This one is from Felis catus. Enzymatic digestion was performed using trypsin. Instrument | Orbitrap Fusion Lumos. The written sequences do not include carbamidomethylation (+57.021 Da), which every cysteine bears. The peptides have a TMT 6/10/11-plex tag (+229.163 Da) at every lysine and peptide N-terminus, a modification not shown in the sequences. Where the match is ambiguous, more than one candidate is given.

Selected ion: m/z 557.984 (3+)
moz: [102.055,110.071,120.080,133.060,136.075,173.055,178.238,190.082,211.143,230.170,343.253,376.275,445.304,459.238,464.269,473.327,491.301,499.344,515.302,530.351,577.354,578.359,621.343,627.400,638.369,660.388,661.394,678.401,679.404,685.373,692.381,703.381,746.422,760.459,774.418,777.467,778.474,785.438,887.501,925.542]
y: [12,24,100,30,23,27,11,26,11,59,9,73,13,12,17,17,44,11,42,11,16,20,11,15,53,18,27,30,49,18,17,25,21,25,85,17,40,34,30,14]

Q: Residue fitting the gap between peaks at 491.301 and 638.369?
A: The residue mass of phenylalanine (F) is 147.068, which matches the gap of 147.068.

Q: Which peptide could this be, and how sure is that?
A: LGDTSAIFFDK (firm, 99%)

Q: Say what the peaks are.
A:
Imm-F: 120.080
int. GD: 173.055
cleaved tag: 230.170
b1: 343.253
y1: 376.275
y2: 491.301
b3: 515.302
y3-NH3: 621.343
y3: 638.369
b5-H2O: 685.373
b5: 703.381
a6: 746.422
b6: 774.418
y4: 785.438
b7: 887.501

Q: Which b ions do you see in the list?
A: b1, b3, b5, b6 and b7.

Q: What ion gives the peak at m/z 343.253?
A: The identity of the m/z 343.253 peak is b1: the first residue (L), charge 1+.

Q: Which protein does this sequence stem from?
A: Ig-like domain-containing protein (HLA-DMA, A0ABI8AIG2), residues 92 to 102.